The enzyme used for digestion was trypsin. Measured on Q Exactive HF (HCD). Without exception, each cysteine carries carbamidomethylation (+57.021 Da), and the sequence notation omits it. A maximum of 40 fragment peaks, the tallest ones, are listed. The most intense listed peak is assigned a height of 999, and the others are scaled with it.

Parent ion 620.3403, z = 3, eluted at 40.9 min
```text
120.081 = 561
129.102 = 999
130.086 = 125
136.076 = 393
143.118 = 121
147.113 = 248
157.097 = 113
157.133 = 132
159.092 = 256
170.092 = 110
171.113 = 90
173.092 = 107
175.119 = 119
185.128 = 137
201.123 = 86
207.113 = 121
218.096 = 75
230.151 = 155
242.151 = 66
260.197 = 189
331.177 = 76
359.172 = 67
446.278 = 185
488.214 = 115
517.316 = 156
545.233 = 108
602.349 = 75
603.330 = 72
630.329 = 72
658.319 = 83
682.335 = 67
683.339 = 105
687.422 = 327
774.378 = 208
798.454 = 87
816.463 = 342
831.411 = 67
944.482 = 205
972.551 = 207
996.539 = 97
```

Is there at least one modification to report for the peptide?
None to report.

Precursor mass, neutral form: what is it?
1857.999 Da, the result of (m/z minus 1.00728) times 3.

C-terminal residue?
K, that is, lysine.

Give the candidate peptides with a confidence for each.
TKPGGFEGIGVEGLAWLK (secure, 99%)

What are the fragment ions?
y1 = 147.113, y2 = 260.197, y3 = 446.278, y4 = 517.316, y6 = 687.422, y7 = 816.463, y9 = 972.551, b2 = 230.151, b8 = 774.378, b10 = 944.482, y1-H2O = 129.102, y1-NH3 = 130.086, y7-H2O = 798.454, int. GI-CO = 143.118, int. GV = 157.097, int. LA-CO = 157.133, int. GI = 171.113, int. LA = 185.128, int. GLA = 242.151, int. PGGF = 359.172, int. PGGFE = 488.214, int. PGGFEG = 545.233, immonium F = 120.081, immonium W = 159.092